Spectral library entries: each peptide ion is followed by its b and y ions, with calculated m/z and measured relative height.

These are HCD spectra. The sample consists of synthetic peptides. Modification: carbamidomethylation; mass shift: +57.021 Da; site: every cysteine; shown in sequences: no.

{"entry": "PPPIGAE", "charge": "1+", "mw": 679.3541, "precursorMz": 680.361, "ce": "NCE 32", "Mz": [148.060, 195.113, 219.098, 276.119, 389.203, 405.250, 462.271, 486.256, 533.308, 583.309], "abundance": [2, 10, 1, 2, 3, 8, 4, 27, 5, 100], "assignment": ["y(1)+", "b(2)+", "y(2)+", "y(3)+", "y(4)+", "b(4)+", "b(5)+", "y(5)+", "b(6)+", "y(6)+"]}

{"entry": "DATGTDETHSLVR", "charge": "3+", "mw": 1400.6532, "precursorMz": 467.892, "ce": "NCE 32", "Mz": [175.119, 187.071, 274.187, 288.119, 306.185, 356.709, 387.271, 421.230, 474.303, 478.743, 529.267, 557.778, 608.302, 611.362, 712.410, 841.453, 956.480, 1057.527, 1114.549], "abundance": [42, 55, 16, 9, 27, 25, 22, 14, 100, 42, 48, 72, 40, 73, 56, 25, 29, 8, 3], "assignment": ["y(1)+", "b(2)+", "y(2)+", "b(3)+", "y(5)++", "y(6)++", "y(3)+", "y(7)++", "y(4)+", "y(8)++", "y(9)++", "y(10)++", "y(11)++", "y(5)+", "y(6)+", "y(7)+", "y(8)+", "y(9)+", "y(10)+"]}

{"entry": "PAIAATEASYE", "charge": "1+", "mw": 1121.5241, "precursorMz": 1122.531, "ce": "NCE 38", "Mz": [148.060, 169.097, 282.181, 311.124, 353.218, 424.255, 525.303, 654.346], "abundance": [1, 100, 56, 4, 35, 9, 2, 1], "assignment": ["y(1)+", "b(2)+", "b(3)+", "y(2)+", "b(4)+", "b(5)+", "b(6)+", "b(7)+"]}

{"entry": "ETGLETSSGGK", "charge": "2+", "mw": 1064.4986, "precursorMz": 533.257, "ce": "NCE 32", "Mz": [147.113, 204.134, 231.098, 261.156, 288.119, 348.188, 389.701, 401.203, 435.220, 536.267, 665.310, 778.394, 835.416, 936.463], "abundance": [3, 9, 10, 16, 9, 19, 2, 3, 34, 80, 100, 11, 55, 4], "assignment": ["y(1)+", "y(2)+", "b(2)+", "y(3)+", "b(3)+", "y(4)+", "y(8)++", "b(4)+", "y(5)+", "y(6)+", "y(7)+", "y(8)+", "y(9)+", "y(10)+"]}

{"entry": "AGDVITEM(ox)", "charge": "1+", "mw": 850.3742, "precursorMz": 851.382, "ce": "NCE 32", "Mz": [166.053, 244.093, 295.096, 343.161, 396.144, 456.245, 509.228, 557.293, 686.336], "abundance": [100, 82, 22, 89, 56, 16, 16, 10, 4], "assignment": ["y(1)+", "b(3)+", "y(2)+", "b(4)+", "y(3)+", "b(5)+", "y(4)+", "b(6)+", "b(7)+"]}

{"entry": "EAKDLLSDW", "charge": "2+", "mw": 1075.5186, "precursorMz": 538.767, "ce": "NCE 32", "Mz": [201.087, 205.097, 320.124, 329.182, 407.156, 444.209, 557.293, 670.377, 757.409, 872.436, 876.446], "abundance": [3, 100, 37, 3, 4, 8, 13, 13, 7, 15, 4], "assignment": ["b(2)+", "y(1)+", "y(2)+", "b(3)+", "y(3)+", "b(4)+", "b(5)+", "b(6)+", "b(7)+", "b(8)+", "y(7)+"]}

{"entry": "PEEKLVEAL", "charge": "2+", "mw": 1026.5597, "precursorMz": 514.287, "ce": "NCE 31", "Mz": [132.102, 203.139, 227.103, 332.182, 348.700, 356.145, 413.221, 448.740, 484.240, 597.324, 696.393, 801.472, 825.435, 896.472, 930.514], "abundance": [100, 75, 47, 8, 14, 30, 13, 39, 37, 35, 37, 29, 38, 31, 24], "assignment": ["y(1)+", "y(2)+", "b(2)+", "y(3)+", "b(6)++", "b(3)+", "b(7)++", "b(8)++", "b(4)+", "b(5)+", "b(6)+", "y(7)+", "b(7)+", "b(8)+", "y(8)+"]}

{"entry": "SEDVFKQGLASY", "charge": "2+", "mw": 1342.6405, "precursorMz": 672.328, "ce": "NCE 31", "Mz": [182.081, 217.082, 269.113, 332.109, 340.150, 431.177, 446.214, 457.243, 502.756, 578.246, 638.314, 706.341, 766.409, 834.399, 891.421, 913.478, 1004.505, 1012.546, 1075.542, 1127.573, 1162.574], "abundance": [73, 51, 85, 100, 7, 21, 1, 3, 1, 7, 6, 2, 21, 5, 8, 27, 7, 5, 8, 13, 2], "assignment": ["y(1)+", "b(2)+", "y(2)+", "b(3)+", "y(3)+", "b(4)+", "b(8)++", "y(8)++", "b(9)++", "b(5)+", "y(6)+", "b(6)+", "y(7)+", "b(7)+", "b(8)+", "y(8)+", "b(9)+", "y(9)+", "b(10)+", "y(10)+", "b(11)+"]}

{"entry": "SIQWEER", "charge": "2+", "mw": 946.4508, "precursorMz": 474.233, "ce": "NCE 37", "Mz": [175.119, 201.123, 304.162, 329.182, 433.204, 619.283, 747.342], "abundance": [100, 30, 74, 5, 40, 74, 81], "assignment": ["y(1)+", "b(2)+", "y(2)+", "b(3)+", "y(3)+", "y(4)+", "y(5)+"]}

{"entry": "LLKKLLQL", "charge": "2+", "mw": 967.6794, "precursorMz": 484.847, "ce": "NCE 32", "Mz": [132.102, 227.175, 242.186, 260.160, 355.270, 371.763, 373.245, 419.300, 428.305, 483.365, 596.449, 614.424, 709.533, 742.519, 855.603], "abundance": [39, 33, 9, 10, 12, 14, 6, 9, 54, 38, 29, 29, 20, 100, 29], "assignment": ["y(1)+", "b(2)+", "b(4)++", "y(2)+", "b(3)+", "y(6)++", "y(3)+", "b(7)++", "y(7)++", "b(4)+", "b(5)+", "y(5)+", "b(6)+", "y(6)+", "y(7)+"]}

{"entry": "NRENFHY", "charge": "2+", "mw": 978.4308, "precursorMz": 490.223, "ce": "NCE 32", "Mz": [182.081, 257.622, 271.151, 319.140, 399.686, 400.194, 466.208, 514.237, 661.305, 709.294, 798.364], "abundance": [8, 1, 3, 18, 17, 11, 1, 30, 100, 2, 7], "assignment": ["y(1)+", "b(4)++", "b(2)+", "y(2)+", "b(6)++", "b(3)+", "y(3)+", "b(4)+", "b(5)+", "y(5)+", "b(6)+"]}

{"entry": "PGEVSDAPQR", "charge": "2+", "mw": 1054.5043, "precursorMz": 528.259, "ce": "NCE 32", "Mz": [155.081, 175.119, 284.124, 383.193, 400.230, 470.225, 471.267, 585.251, 586.294, 656.289, 673.326, 772.395, 901.437, 958.459], "abundance": [37, 8, 77, 29, 21, 4, 76, 8, 24, 3, 100, 54, 31, 87], "assignment": ["b(2)+", "y(1)+", "b(3)+", "b(4)+", "y(3)+", "b(5)+", "y(4)+", "b(6)+", "y(5)+", "b(7)+", "y(6)+", "y(7)+", "y(8)+", "y(9)+"]}

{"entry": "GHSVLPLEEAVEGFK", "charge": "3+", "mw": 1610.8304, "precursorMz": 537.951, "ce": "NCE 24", "Mz": [147.113, 195.088, 247.640, 282.120, 290.160, 294.181, 296.166, 325.679, 351.203, 352.708, 381.188, 390.200, 417.229, 454.722, 480.245, 481.751, 494.272, 517.269, 559.790, 566.803, 579.314, 591.325, 650.351, 704.409, 779.393, 833.452, 908.436, 962.494, 1021.520, 1033.531, 1118.573], "abundance": [6, 3, 2, 2, 3, 4, 100, 3, 24, 11, 10, 2, 25, 4, 35, 19, 97, 11, 22, 3, 42, 15, 56, 46, 68, 22, 58, 7, 7, 4, 2], "assignment": ["y(1)+", "b(2)+", "b(5)++", "b(3)+", "y(5)++", "y(2)+", "b(6)++", "y(6)++", "y(3)+", "b(7)++", "b(4)+", "y(7)++", "b(8)++", "y(8)++", "y(4)+", "b(9)++", "b(5)+", "b(10)++", "y(10)++", "b(11)++", "y(5)+", "b(6)+", "y(6)+", "b(7)+", "y(7)+", "b(8)+", "y(8)+", "b(9)+", "y(9)+", "b(10)+", "y(10)+"]}

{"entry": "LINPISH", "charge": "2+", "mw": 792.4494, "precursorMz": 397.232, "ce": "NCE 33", "Mz": [156.077, 227.126, 227.175, 243.109, 341.218, 356.193, 453.246, 567.289, 680.373], "abundance": [100, 5, 19, 76, 3, 9, 31, 28, 5], "assignment": ["y(1)+", "y(4)++", "b(2)+", "y(2)+", "b(3)+", "y(3)+", "y(4)+", "y(5)+", "y(6)+"]}